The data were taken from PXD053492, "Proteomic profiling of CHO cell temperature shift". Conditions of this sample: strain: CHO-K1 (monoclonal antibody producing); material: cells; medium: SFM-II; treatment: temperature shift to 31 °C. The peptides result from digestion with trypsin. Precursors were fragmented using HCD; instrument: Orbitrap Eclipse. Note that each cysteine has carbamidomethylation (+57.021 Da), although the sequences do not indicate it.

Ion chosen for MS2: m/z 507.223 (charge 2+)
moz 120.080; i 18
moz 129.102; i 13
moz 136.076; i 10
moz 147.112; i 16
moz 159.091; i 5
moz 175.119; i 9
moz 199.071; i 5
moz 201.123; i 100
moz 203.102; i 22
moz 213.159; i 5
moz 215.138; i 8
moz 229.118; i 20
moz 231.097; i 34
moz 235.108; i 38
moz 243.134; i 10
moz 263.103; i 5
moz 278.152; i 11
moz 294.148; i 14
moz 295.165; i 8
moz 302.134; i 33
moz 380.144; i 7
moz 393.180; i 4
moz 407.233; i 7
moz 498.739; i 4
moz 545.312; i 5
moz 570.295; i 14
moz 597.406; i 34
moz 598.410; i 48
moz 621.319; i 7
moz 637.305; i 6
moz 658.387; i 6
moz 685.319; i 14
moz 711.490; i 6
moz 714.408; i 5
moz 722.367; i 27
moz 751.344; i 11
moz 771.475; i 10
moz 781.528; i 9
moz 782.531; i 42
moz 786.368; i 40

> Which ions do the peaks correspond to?
| m/z | ion |
|---|---|
| 147.11 | y1 |
| 278.15 | y2 |
| 393.18 | y3 |
| 637.31 | y5 |
| 751.34 | y6 |
| 263.10 | b2 |
| 129.10 | y1-H2O |
| 235.11 | a2 |
| 120.08 | imm F |

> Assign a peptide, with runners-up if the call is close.
1. DFNMIDMK | 99%

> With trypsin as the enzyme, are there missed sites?
Zero.

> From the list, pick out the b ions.
b2.